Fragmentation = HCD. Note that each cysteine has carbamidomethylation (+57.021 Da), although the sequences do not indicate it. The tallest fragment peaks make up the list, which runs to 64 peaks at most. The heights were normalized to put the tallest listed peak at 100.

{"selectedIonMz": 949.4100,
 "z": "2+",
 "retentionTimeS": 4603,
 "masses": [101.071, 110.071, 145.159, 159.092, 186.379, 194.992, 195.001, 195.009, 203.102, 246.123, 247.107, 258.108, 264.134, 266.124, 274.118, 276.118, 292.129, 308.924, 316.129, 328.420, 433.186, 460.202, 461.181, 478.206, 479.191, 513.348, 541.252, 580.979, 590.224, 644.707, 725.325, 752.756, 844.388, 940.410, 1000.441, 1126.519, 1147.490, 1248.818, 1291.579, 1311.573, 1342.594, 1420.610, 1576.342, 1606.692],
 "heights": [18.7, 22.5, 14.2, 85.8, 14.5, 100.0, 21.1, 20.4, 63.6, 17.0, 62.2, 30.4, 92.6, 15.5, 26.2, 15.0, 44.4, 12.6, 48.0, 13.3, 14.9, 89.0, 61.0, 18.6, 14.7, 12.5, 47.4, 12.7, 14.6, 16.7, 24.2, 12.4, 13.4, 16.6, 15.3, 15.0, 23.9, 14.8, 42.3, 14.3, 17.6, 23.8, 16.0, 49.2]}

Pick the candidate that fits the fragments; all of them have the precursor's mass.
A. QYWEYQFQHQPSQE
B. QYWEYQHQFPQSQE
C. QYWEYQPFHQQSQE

Candidate A, QYWEYQFQHQPSQE. b and y ions that find a matching peak: 9 for A, 7 for B and 7 for C.

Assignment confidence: 0.99
Assignments:
* 101.071 = a1
* 110.071 = immonium H
* 159.092 = immonium W
* 258.108 = y2-H2O
* 264.134 = a2
* 266.124 = internal QH
* 274.118 = b2-H2O
* 276.118 = y2
* 292.129 = b2
* 316.129 = internal WE
* 460.202 = y4
* 461.181 = b3-NH3
* 478.206 = b3
* 479.191 = internal YWE
* 541.252 = internal QFQH
* 590.224 = b4-NH3
* 725.325 = y6
* 940.410 = prec-H2O++
* 1000.441 = y8
* 1291.579 = y10
* 1420.610 = y11
* 1606.692 = y12